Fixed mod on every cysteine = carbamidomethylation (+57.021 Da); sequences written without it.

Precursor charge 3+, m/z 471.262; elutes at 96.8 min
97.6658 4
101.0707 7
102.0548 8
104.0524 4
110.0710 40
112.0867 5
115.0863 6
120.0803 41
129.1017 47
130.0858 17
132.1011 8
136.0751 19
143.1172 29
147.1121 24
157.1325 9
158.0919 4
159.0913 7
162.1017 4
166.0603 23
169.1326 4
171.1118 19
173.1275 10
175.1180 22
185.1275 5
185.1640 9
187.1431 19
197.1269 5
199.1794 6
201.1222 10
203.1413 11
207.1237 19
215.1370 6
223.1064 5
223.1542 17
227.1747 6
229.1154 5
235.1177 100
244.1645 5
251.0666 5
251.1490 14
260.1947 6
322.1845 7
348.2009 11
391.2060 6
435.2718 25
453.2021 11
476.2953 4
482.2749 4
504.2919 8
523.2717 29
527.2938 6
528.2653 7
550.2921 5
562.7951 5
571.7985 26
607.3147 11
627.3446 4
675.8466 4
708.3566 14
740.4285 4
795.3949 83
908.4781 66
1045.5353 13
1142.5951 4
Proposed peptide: LGVPHISTGDLFR 99%
Molecular formula: C64H102N18O18; Calculated monoisotopic mass: 1410.7619 Da; Intensity explained: 68%; Bonds covered: 11 of 12; Measured neutral mass: 1410.764 Da
Peak assignments: 235.1177 (int(PH)), 795.3949 (y7), 908.4781 (y8), 120.0803 (Imm-F), 110.0710 (Imm-H), 523.2717 (y9²⁺), 143.1172 (a2), 571.7985 (y10²⁺), 435.2718 (y3), 175.1180 (y1), 207.1237 (int(PH-CO)), 171.1118 (b2), 223.1542 (int(HI-CO)), 251.1490 (int(HI)), 708.3566 (y6), 1045.5353 (y9), 607.3147 (y5), 348.2009 (int(PHI)), 201.1222 (int(IS)), 173.1275 (int(IS-CO)), 504.2919 (b5), 322.1845 (y2), 391.2060 (int(GVPH)), 562.7951 (y10-H2O²⁺), 550.2921 (y4), 197.1269 (int(VP)), 112.0867 (Imm-R-NH3), 229.1154 (int(DL)), 476.2953 (a5), 1142.5951 (y10), 169.1326 (int(VP-CO)), 158.0919 (y1-NH3)

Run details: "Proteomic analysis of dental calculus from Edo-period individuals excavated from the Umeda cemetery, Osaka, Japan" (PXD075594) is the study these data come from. Conditions of this sample: organism: Homo sapiens; material: dental calculus (archaeological). Digestion protease: trypsin. The spectra come from Q Exactive Plus, and fragmentation was by HCD.